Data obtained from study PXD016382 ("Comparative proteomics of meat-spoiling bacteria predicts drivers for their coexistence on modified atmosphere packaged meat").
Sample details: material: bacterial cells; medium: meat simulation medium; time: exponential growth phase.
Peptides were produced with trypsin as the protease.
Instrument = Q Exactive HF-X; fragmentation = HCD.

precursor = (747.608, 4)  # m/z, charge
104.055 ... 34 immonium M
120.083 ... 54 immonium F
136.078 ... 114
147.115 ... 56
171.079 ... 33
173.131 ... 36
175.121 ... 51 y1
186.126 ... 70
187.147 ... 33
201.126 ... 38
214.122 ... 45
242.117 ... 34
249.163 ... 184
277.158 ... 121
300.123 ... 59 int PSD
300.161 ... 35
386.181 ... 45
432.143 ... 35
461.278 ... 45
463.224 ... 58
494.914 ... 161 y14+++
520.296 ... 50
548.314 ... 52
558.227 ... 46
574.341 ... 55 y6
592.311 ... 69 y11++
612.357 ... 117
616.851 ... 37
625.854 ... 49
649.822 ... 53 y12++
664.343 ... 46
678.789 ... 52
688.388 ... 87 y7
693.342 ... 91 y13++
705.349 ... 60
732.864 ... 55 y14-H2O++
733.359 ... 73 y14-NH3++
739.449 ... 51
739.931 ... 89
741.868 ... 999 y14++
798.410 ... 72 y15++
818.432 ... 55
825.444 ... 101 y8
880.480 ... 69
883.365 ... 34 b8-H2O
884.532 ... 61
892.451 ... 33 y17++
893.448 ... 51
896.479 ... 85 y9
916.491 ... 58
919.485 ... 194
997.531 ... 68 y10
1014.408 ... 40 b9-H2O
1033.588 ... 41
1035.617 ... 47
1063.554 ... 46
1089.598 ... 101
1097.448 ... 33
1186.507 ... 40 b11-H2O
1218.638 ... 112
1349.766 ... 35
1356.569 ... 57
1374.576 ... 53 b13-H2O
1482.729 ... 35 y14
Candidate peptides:
- EDGSFEHVMTASTIPSDWTAHNGSAALR (confidence 90%)
Molecular formula: C127H191N37O45S
Matched intensity: 48%
Bonds covered: 12 of 27
Source protein: 6-phosphogluconolactonase (C122C_0297, A0A9Q3SXU9)
Protein's organism: Leuconostoc gasicomitatum
Probable second peptide in the scan: RNDLIPNLVNTVK, 2+, precursor 748.44. Ions: 147.115 = y1, 386.181 = b3, 461.278 = y4, 612.357 = b5, 884.532 = y8, 1349.766 = b12